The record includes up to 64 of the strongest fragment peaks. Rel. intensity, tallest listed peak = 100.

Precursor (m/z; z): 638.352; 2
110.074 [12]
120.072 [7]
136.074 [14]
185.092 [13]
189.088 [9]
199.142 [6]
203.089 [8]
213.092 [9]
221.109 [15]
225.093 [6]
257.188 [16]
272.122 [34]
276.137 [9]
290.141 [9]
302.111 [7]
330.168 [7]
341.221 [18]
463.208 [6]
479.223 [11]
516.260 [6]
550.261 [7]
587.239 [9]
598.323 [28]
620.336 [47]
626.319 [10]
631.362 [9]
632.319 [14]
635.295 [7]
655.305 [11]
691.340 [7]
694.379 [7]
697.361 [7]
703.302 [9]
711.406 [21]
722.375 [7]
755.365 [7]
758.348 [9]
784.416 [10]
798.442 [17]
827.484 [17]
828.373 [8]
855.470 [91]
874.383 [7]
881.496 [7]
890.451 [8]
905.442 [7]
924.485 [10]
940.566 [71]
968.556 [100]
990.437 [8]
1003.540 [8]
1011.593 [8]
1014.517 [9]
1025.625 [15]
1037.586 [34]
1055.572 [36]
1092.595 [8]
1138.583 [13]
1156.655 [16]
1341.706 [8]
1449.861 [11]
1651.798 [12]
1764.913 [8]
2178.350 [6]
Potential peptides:
1. AIRQELSGISTT - 0.99
PTMs: none; Elemental formula: C53H94N16O20; Backbone bonds with an ion: 8 of 11; From protein: Ena/VASP-like protein (EVL, Q9UI08); Measured neutral mass: 1274.689 Da
Peak identities:
189.09  internal ST
221.11  y2
290.14  y3-H2O
330.17  internal ELS
341.22  b3
598.32  b5
694.38  b6-NH3
711.41  b6
798.44  b7
855.47  b8
968.56  b9
1037.59  b10-H2O
1055.57  b10
1138.58  b11-H2O
1156.66  b11

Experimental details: Origin (species): Homo sapiens. The sample: run type: fraction series; strain: IHW09093; material: HLA-homozygous B lymphoblastoid cells; medium: RPMI with 15% fetal bovine serum and sodium pyruvate; extract: HLA-DQ-bound peptides (SPVL3 antibody affinity eluate); fraction: RP-HPLC fraction 19. Digestion protocol: none (no protease). The instrument in this experiment was TripleTOF 5600.